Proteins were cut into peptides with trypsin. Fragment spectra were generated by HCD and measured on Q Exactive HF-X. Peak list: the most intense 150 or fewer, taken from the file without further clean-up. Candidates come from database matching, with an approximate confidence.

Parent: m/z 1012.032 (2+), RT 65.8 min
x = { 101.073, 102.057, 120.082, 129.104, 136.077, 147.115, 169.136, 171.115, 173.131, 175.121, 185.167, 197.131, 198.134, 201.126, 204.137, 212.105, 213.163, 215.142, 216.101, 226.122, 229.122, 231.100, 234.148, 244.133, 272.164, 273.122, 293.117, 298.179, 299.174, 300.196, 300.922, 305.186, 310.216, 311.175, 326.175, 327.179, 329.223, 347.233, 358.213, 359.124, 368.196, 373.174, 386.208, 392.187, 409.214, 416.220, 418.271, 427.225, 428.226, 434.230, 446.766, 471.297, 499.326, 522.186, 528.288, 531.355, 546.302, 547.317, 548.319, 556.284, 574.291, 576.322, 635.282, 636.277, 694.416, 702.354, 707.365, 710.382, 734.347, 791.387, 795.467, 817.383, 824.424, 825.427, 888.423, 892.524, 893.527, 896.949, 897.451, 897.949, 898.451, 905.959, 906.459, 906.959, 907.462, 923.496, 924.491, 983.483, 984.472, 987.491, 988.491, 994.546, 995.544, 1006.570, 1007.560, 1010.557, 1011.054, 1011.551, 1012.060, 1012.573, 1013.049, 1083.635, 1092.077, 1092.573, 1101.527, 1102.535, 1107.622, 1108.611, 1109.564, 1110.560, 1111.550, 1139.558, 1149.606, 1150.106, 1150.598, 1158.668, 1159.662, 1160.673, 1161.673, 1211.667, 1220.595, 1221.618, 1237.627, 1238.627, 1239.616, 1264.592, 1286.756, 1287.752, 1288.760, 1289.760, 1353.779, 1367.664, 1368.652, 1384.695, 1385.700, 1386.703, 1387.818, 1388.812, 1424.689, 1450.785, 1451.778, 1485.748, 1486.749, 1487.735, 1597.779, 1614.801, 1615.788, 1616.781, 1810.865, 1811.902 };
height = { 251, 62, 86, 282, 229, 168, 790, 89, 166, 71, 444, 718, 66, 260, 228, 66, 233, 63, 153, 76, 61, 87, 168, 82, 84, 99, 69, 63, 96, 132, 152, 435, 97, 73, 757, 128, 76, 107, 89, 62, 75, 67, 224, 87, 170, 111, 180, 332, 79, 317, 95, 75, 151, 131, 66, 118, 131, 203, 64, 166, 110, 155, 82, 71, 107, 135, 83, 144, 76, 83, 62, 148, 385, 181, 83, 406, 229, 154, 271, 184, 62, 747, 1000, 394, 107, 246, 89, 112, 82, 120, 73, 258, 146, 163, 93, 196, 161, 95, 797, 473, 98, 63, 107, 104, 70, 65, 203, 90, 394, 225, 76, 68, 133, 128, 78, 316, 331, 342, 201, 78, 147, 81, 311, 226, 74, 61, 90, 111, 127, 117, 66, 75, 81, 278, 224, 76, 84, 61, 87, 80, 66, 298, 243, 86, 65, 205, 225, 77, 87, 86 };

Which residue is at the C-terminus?
K, that is, lysine.

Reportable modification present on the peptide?
No, none to report.

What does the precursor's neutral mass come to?
2022.049 Da, the result of (m/z minus 1.00728) times 2.

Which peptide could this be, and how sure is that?
1) VIPVETFQDAVNYLETGK [confident, 99%]

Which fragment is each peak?
147.12 → y1
204.14 → y2
305.19 → y3
434.23 → y4
547.32 → y5
710.38 → y6
824.42 → y7
923.50 → y8
1109.56 → y10
1237.63 → y11
1384.70 → y12
1485.75 → y13
1614.80 → y14
905.96 → y16++
213.16 → b2
310.22 → b3
129.10 → y1-H2O
416.22 → y4-H2O
1220.60 → y11-NH3
1367.66 → y12-NH3
896.95 → y16-H2O++
897.45 → y16-NH3++
185.17 → a2
326.18 → int PVE
427.23 → int PVET
702.35 → int PVETFQ
101.07 → Q immonium
102.06 → E immonium
120.08 → F immonium
136.08 → Y immonium
327.18 → int PVE isotope
428.23 → int PVET isotope
548.32 → y5 isotope
825.43 → y7 isotope
897.95 → y16-NH3++ isotope
898.45 → y16-NH3++ 2nd isotope
906.46 → y16++ isotope
906.96 → y16++ 2nd isotope
907.46 → y16++ 3rd isotope
1110.56 → y10 isotope
1238.63 → y11 isotope
1385.70 → y12 isotope
1386.70 → y12 2nd isotope
1486.75 → y13 isotope

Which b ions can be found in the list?
b2 and b3.

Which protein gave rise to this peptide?
PDZ domain-containing protein (KII88_06880, A0AB35G0W8, Leuconostoc gelidum), residues 337 to 354; the same sequence is also encoded elsewhere (other genes: 1).

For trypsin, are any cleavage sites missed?
The peptide contains none.